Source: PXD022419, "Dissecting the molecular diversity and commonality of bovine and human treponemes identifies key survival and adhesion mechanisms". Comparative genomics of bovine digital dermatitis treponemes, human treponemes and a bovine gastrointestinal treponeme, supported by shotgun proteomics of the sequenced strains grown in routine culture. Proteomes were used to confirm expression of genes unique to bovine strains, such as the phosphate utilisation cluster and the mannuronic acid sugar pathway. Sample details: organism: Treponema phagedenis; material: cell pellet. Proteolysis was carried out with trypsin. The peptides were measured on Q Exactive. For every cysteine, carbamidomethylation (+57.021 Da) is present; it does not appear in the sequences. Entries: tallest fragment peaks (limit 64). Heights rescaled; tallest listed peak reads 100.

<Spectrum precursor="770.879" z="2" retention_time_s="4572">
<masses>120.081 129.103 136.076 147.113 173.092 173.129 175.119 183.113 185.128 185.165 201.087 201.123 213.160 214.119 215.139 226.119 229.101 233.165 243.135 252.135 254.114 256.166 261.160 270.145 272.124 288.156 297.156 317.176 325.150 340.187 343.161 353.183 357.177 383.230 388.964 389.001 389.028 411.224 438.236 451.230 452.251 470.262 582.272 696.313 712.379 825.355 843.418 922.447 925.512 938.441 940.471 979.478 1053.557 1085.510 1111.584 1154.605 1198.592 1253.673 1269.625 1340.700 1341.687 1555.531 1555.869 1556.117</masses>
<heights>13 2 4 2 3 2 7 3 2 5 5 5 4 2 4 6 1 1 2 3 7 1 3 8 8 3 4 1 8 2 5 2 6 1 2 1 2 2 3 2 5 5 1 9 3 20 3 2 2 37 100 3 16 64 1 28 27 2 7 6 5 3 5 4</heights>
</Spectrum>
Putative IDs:
1. EAAALFLENMFER (confident, 99%)
Elemental formula: C69H105N17O21S
Intensity explained: 49%
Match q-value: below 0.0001
Residues whose order the peaks leave open: E1-A2, F11-E12
Fragment ions: immonium F = 120.081, a2 = 173.092, y1 = 175.119, int AL = 185.128, b2 = 201.087, int AAA = 214.119, int LE-CO = 215.139, int LF-CO = 233.165, int LE = 243.135, b3-H2O = 254.114, int AAL = 256.166, int LF = 261.160, b3 = 272.124, b4-H2O = 325.150, b4 = 343.161, int LEN = 357.177, b5-H2O = 438.236, y3 = 451.230, y4 = 582.272, y5 = 696.313, y6 = 825.355, y7 = 938.441, y8 = 1085.510, y9 = 1198.592, y10 = 1269.625
Likely interfering peptide: ISSVTLPMFSVFGR, 2+, precursor 770.91. Ions: b2 = 201.123, b3 = 288.156, y6 = 712.379, y7 = 843.418, y8 = 940.471, y9 = 1053.557, y10 = 1154.605, y11 = 1253.673, y12 = 1340.700